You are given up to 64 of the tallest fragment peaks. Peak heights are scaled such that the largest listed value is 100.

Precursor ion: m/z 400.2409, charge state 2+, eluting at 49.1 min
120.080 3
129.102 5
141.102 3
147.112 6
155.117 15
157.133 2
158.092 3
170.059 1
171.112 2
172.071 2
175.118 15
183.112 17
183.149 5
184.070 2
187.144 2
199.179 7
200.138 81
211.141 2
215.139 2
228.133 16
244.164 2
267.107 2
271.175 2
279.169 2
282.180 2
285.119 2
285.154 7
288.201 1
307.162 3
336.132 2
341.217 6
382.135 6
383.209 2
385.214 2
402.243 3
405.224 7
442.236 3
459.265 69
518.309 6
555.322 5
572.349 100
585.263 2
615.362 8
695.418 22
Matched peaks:
  572.349 y5
  200.138 a2
  459.265 y4
  228.133 b2
  175.118 y1
  285.154 int(IGN)
  341.217 b3
  555.322 y5-NH3
  158.092 y1-NH3
  402.243 y3
  442.236 y4-NH3
  385.214 y3-NH3
  271.175 y2-NH3
  171.112 int(IG)
  172.071 int(GN)
  288.201 y2
Call: NLIGNLR (very strong)
Mods: none | Calculated monoisotopic mass: 798.4712 Da | Error: -4.9 ppm | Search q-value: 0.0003 | From protein: DUF4426 domain-containing protein (VC_0457, Q9KUQ8) | Protein's organism: Vibrio cholerae | Measured neutral mass: 798.467 Da

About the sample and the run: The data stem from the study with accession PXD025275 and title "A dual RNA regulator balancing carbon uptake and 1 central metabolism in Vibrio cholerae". Organism of origin: Vibrio cholerae O1 biovar El Tor str. N16961. Protease: trypsin. MS instrument: Q Exactive Plus | fragmentation: HCD.